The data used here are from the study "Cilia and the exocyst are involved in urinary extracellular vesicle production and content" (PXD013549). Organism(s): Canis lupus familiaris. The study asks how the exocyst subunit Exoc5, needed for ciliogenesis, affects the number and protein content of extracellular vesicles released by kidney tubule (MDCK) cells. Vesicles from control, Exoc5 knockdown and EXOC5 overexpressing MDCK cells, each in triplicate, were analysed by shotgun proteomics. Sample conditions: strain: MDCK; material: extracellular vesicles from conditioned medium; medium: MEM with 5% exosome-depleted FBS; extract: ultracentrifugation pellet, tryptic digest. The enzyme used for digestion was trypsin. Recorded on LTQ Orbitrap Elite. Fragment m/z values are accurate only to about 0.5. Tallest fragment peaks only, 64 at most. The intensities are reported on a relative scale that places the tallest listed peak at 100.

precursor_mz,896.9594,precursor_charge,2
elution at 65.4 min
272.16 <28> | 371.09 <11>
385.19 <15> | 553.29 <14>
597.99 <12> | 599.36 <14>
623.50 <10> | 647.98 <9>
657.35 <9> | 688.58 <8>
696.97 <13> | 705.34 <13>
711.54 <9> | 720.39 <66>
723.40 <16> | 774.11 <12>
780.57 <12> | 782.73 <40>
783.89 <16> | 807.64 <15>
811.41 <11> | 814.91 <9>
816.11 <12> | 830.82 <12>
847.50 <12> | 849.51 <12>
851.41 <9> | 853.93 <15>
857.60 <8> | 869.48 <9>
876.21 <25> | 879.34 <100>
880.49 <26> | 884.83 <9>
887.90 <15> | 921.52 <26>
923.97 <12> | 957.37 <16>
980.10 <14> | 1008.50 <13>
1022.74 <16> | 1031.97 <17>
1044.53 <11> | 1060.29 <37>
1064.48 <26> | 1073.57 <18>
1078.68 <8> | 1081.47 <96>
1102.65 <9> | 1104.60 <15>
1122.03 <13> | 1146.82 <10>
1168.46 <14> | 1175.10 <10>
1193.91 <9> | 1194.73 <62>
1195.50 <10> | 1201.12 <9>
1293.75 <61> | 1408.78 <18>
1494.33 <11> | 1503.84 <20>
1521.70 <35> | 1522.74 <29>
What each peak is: 272.16 = y2, 385.19 = y3, 623.50 = y5, 720.39 = y6, 807.64 = y7, 921.52 = y8, 1081.47 = y9, 1194.73 = y10, 597.99 = y10(2+), 1293.75 = y11, 696.97 = y12(2+), 782.73 = y14(2+), 847.50 = y15(2+), 599.36 = b6, 1073.57 = b10, 1408.78 = b13, 1521.70 = b14, 1064.48 = y9-NH3, 1503.84 = b14-H2O, 887.90 = prec-H2O(2+), 1522.74 = b14 13C
Call: VEGDVVIC(+57.02)NSPHTIPR
Conf.: 0.99
Modifications: carbamidomethylation on C8
Formula: C76H125N23O25S
Calculated monoisotopic mass: 1791.8938 Da
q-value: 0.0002
Measured neutral mass: 1791.904 Da